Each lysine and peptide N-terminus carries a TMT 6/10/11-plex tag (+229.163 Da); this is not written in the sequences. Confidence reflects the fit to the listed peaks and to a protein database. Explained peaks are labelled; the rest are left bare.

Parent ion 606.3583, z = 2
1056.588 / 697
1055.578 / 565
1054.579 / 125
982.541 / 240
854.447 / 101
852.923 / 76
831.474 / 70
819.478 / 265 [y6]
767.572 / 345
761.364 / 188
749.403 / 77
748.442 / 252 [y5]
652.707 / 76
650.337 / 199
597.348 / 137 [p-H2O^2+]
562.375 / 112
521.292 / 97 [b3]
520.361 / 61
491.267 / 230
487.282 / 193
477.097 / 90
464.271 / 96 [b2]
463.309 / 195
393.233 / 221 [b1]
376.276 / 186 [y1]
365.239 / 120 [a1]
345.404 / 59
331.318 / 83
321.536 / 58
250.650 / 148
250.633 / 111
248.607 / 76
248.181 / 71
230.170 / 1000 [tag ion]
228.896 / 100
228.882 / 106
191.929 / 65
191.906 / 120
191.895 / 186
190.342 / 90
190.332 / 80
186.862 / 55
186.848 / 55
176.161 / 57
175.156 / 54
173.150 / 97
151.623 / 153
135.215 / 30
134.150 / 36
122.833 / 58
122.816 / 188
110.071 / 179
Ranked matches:
1. YAGSEVK - 0.80
2. YAGESVK - 0.10
These differ by one swap of neighbours.
Observed mass: 1210.702 Da

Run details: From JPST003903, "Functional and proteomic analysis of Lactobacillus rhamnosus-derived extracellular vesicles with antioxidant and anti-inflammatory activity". The sample comes from Lacticaseibacillus rhamnosus. Sample details: strain: BS-Pro-8 (KCTC 15876BP); material: bacterial vesicles (extracellular vesicles and cell-derived vesicles, pooled); method: TMT 6-plex, nano-LC C18, Orbitrap Exploris 480; tmt channels: extracellular vesicles and cell-derived vesicles. The digestion used trypsin. Peptide fragmentation: HCD.